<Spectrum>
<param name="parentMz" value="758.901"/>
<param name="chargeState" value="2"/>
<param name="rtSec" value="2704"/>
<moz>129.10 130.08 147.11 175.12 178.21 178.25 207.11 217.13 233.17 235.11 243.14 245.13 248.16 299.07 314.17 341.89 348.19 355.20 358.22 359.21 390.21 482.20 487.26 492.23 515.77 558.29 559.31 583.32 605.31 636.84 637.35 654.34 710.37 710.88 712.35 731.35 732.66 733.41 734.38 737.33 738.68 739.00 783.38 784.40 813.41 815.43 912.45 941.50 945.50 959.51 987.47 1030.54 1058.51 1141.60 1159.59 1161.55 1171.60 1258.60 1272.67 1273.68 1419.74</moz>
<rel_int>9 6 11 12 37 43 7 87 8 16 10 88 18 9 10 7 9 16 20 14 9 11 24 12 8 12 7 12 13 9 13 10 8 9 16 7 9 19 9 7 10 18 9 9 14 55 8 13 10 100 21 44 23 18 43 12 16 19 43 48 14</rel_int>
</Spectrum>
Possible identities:
1. PFLEAPEKLDETK (0.99)
Modifications: none
Chemical formula: C69H109N15O23
Intensity explained: 59%
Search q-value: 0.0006
Source protein: Uncharacterized protein (I4F81_002723, A0ACC3BQ75)
Position in protein: 41-53
Cleavage: one end was not made by the enzyme
Residues whose order the peaks leave open: P6-E7, D10-E11
Assignments:
129.10 y(1)-H2O+
130.08 y(1)-NH3+
147.11 y(1)+
217.13 a(2)+
245.13 b(2)+
248.16 y(2)+
314.17 internal-LEA
355.20 internal-PEK
358.22 b(3)+
487.26 b(4)+
492.23 y(4)+
515.77 y(9)++
558.29 b(5)+
605.31 y(5)+
636.84 y(11)++
710.37 y(12)++
710.88 y(12)++ isotope
712.35 internal-PEKLDE
733.41 y(6)+
784.40 b(7)+
941.50 y(8)-H2O+
959.51 y(8)+
1030.54 y(9)+
1159.59 y(10)+
1272.67 y(11)+
1273.68 y(11)+ isotope
1419.74 y(12)+

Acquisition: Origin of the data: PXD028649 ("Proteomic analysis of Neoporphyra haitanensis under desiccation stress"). Taxon: Pyropia haitanensis. Sample conditions: material: thalli; treatment: hydrated (control). Digestion protease: trypsin. Instrument: Orbitrap Fusion Lumos, HCD.